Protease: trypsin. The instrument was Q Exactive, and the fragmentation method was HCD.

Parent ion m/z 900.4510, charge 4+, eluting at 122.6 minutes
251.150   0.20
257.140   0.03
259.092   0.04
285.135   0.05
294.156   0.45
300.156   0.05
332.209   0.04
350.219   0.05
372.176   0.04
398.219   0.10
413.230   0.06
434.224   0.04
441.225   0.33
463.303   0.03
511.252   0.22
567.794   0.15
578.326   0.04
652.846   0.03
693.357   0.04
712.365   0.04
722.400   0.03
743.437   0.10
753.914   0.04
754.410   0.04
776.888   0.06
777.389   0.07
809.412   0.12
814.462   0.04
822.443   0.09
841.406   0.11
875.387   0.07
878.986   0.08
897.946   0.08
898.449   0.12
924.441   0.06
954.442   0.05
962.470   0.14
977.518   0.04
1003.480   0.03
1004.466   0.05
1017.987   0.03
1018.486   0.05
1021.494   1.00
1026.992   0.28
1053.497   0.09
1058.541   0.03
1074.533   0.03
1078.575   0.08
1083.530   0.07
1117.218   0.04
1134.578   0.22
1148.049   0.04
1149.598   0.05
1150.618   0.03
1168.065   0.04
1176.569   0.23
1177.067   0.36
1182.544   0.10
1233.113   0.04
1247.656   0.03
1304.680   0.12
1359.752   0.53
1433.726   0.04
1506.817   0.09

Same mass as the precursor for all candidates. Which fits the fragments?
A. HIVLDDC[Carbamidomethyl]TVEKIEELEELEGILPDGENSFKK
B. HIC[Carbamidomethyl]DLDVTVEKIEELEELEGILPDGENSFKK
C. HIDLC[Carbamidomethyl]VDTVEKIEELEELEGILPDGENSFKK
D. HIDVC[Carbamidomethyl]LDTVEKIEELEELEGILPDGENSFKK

A, i.e. HIVLDDC[Carbamidomethyl]TVEKIEELEELEGILPDGENSFKK. Match counts for b and y ions: 28 for A, 24 for B, 24 for C and 24 for D.

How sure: 0.99
Assigned peaks: 251.15 b2, 259.09 EE internal, 300.16 LEG internal, 332.21 b3-18, 350.22 b3, 372.18 IEE internal, 463.30 b4, 511.25 y9^2, 567.79 y10^2, 578.33 b5, 652.85 y12^2, 693.36 b6, 712.37 b12^2, 776.89 b13^2, 777.39 b13^2+i, 809.41 y7, 841.41 b14^2, 897.95 b15^2, 898.45 b15^2+i, 924.44 y8, 954.44 b8, 962.47 b16^2, 1003.48 y9-18, 1004.47 y9-17, 1017.99 b17-18^2, 1018.49 b17-17^2, 1021.49 y9, 1026.99 b17^2, 1053.50 b9, 1074.53 b18-18^2, 1083.53 b18^2, 1134.58 y10, 1148.05 b19^2, 1168.07 b20-17^2, 1176.57 b20^2, 1177.07 b20^2+i, 1182.54 b10, 1233.11 b21^2, 1247.66 y11, 1304.68 y12, 1433.73 y13